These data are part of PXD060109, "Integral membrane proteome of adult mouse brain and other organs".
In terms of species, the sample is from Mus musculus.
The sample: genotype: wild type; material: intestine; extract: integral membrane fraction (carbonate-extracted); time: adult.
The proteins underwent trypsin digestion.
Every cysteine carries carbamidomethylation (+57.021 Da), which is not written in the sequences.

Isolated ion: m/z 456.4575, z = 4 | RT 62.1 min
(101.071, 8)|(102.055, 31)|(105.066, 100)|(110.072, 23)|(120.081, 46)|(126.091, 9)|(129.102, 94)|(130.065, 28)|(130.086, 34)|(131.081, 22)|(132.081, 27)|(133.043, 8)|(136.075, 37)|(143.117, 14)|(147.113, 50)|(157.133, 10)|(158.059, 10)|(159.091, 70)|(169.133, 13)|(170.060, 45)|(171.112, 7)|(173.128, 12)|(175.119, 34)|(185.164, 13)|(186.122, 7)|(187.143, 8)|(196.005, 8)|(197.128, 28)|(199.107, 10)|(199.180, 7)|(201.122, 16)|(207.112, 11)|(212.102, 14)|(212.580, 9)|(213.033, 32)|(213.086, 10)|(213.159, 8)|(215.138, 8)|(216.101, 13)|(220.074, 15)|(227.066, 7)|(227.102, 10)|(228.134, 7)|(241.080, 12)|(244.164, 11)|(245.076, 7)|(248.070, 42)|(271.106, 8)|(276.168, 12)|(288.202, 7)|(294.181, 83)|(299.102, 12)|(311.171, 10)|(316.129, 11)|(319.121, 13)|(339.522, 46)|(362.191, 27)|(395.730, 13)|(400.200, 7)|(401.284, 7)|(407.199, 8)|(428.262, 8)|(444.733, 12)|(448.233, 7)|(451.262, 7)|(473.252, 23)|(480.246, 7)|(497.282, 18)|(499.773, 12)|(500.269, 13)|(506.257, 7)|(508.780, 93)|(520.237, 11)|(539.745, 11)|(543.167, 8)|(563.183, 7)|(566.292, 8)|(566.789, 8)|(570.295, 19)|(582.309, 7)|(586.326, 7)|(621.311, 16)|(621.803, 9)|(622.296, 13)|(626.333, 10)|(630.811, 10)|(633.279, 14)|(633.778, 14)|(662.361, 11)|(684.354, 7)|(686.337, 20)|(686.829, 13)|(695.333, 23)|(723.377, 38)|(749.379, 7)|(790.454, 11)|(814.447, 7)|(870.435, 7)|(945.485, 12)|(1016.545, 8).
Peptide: SCWEEDPEKRPDFK
Confidence in the match: firm, 99%
Modified residues: only the fixed ones
Elemental formula: C79H115N21O27S
Precursor mass error: +0.9 ppm
Share of listed intensity explained: 47%
Backbone bonds with an ion: 10 of 13
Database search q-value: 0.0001
Protein: Guanylyl cyclase C (Gucy2c, Q3UWA6)
Location: 725-738
Observed mass: 1821.801 Da
Order not shown by the fragments: S1-C2, P7-E8, P11-D12
Ion assignments:
147.113,y1
294.181,y2
506.257,y4
662.361,y5
790.454,y6
395.730,y6^2
1016.545,y8
508.780,y8^2
339.522,y8^3
566.292,y9^2
630.811,y10^2
695.333,y11^2
248.070,b2
563.183,b4
129.102,y1-H2O
130.086,y1-NH3
276.168,y2-H2O
499.773,y8-H2O^2
500.269,y8-NH3^2
621.803,y10-H2O^2
622.296,y10-NH3^2
686.337,y11-H2O^2
686.829,y11-NH3^2
220.074,a2
497.282,int KRPD
723.377,int PEKRPD
102.055,immonium E
120.081,immonium F
133.043,immonium C(cam)
159.091,immonium W
566.789,y9^2 iso1